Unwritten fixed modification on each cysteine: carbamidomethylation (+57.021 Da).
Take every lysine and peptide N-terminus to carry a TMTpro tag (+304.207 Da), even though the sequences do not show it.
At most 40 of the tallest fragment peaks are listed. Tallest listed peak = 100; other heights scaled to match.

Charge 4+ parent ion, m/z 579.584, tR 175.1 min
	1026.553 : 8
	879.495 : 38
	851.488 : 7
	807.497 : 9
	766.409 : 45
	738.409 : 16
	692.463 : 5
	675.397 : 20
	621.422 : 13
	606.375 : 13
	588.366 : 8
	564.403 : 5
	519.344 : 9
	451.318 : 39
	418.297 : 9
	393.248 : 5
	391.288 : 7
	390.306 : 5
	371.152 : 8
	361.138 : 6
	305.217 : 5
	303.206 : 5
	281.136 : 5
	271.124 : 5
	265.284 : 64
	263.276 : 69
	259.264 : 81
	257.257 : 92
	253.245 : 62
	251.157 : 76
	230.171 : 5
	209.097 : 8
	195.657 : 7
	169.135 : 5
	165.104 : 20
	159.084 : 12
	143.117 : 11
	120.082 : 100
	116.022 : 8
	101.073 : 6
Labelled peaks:
| m/z | ion |
|---|---|
| 451.318 | y1 |
| 564.403 | y2 |
| 621.422 | y3 |
| 692.463 | y4 |
| 807.497 | y5 |
| 418.297 | b1 |
| 519.344 | b2 |
| 606.375 | b3 |
| 766.409 | b4 |
| 879.495 | b5 |
| 1026.553 | b6 |
| 588.366 | b3-18 |
| 390.306 | a1 |
| 738.409 | a4 |
| 120.082 | imm(F) |
Candidate sequences:
1. ITSCIFQLLQDAGIK (near certain)
PTMs: only the fixed ones | Theoretical neutral mass: 2314.3216 Da | Share of listed intensity explained: 35% | Backbone bonds with an ion: 11 of 14 | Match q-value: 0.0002 | Precursor neutral mass: 2314.307 Da

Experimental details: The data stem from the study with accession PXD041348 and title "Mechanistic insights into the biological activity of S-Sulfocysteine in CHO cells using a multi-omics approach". Sampled organism(s): Cricetulus griseus. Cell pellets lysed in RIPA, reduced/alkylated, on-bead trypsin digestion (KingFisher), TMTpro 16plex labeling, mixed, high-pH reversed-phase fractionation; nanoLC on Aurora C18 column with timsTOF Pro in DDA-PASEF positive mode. Experimental condition: run type: fraction series; strain: CHO-K1 GS; material: cells; extract: tryptic peptides, high pH reversed-phase fraction; fraction: fraction 4. The enzyme used for digestion was trypsin. Source instrument: timsTOF Pro.